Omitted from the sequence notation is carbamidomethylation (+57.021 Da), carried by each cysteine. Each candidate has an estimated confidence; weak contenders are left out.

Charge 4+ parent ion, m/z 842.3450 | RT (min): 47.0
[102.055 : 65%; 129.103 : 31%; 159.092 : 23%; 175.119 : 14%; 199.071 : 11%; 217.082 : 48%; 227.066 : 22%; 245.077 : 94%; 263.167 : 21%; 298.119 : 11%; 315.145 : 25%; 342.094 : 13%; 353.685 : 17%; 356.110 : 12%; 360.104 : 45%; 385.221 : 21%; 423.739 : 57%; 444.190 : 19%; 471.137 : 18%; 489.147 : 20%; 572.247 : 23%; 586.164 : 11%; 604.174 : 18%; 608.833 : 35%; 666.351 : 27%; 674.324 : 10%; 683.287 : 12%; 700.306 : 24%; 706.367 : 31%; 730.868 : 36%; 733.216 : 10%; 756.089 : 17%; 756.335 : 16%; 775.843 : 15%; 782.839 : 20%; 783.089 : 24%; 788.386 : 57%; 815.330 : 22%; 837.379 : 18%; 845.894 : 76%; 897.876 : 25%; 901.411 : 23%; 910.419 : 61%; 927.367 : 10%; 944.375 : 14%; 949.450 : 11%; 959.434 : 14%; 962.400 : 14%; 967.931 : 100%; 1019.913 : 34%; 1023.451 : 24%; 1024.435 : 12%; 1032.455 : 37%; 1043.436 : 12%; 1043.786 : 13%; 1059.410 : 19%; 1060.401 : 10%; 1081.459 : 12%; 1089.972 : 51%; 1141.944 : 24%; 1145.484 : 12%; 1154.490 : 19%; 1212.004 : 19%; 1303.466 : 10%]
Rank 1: WQEQQDEDEDEDEDDEDEQIPSHPPRR (prob. 0.99)
Modified residues: none | Chemical formula: C136H196N40O61 | Calculated mass: 3365.3465 Da | Error: +1.3 ppm | Cleavages seen: 19 of 26 | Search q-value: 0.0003 | Stretches of unproven order: W1-Q2, E18-I20, P21-H23, P24-R26
Assigned peaks: imm E (102.055); imm W (159.092); y1 (175.119); int DE-CO (217.082); int DE-H2O (227.066); int DE (245.077); y4++ (263.167); b2-NH3 (298.119); b2 (315.145); int DED-H2O (342.094); int DED (360.104); y7++ (423.739); b3 (444.190); int DEDE (489.147); b4 (572.247); y10++ (608.833); y11++ (666.351); b5-NH3 (683.287); b5 (700.306); y12++ (730.868); y13++ (788.386); b6 (815.330); y14-NH3++ (837.379); y14++ (845.894); y15-H2O++ (901.411); y15++ (910.419); b7 (944.375); y16++ (967.931); y17-H2O++ (1023.451); y17++ (1032.455); b8 (1059.410); y18-NH3++ (1081.459); y18++ (1089.972); y19-H2O++ (1145.484); y19++ (1154.490); y20++ (1212.004); b10 (1303.466)

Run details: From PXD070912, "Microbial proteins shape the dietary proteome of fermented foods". Proteins were cut into peptides with trypsin. For these measurements the instrument was Orbitrap Exploris 480 and fragmentation was done by HCD.